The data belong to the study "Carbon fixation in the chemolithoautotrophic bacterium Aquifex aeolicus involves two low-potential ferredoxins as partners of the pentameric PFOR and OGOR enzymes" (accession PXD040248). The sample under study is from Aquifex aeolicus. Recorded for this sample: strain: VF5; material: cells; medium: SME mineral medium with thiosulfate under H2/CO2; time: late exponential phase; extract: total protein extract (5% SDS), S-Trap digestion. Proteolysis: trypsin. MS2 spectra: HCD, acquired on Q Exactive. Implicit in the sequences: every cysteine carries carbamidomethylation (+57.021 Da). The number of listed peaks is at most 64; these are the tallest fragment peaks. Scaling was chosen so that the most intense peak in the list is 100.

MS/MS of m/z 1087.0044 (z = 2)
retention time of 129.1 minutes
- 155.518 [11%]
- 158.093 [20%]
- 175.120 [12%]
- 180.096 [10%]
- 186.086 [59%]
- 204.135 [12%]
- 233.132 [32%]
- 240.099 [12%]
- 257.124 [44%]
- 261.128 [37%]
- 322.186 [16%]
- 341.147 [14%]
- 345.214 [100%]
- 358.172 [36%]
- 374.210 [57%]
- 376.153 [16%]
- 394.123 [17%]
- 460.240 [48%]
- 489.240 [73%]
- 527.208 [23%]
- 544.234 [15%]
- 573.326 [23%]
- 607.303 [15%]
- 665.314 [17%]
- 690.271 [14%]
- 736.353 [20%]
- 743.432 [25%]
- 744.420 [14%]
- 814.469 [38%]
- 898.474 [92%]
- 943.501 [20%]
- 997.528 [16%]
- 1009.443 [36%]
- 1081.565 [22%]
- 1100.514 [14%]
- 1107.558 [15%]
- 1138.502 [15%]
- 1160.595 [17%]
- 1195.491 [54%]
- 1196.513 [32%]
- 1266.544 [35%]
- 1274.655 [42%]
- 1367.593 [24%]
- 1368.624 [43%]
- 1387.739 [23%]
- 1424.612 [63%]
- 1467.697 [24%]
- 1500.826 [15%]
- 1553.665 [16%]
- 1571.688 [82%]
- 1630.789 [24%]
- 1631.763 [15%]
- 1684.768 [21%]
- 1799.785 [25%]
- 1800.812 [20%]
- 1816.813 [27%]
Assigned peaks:
| m/z | ion |
|---|---|
| 204.135 | y(2) +GK |
| 607.303 | y(7) |
| 736.353 | y(8) +E |
| 1009.443 | y(11) +GSE |
| 1138.502 | y(12) +E |
| 1195.491 | y(13) +G |
| 1266.544 | y(14) +A |
| 1367.593 | y(15) +T |
| 1424.612 | y(16) +G |
| 1571.688 | y(17) +F |
| 1684.768 | y(18) +I |
| 1799.785 | y(19) +D |
| 261.128 | b(2) +M(ox)L |
| 374.210 | b(3) +I |
| 489.240 | b(4) +D |
| 1553.665 | y(17)-H2O |
| 233.132 | a(2) |
First choice: M(ox)LIDIFGTAGEGSEESSASAGK
Assignment confidence: 99%
Molecular formula: C90H145N23O37S; Intensity explained: 37%; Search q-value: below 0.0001; Protein's organism: Aquifex aeolicus; Observed mass: 2171.994 Da; Stretches of unproven order: M1-L2, G12-E14, S16-A20, G21-K22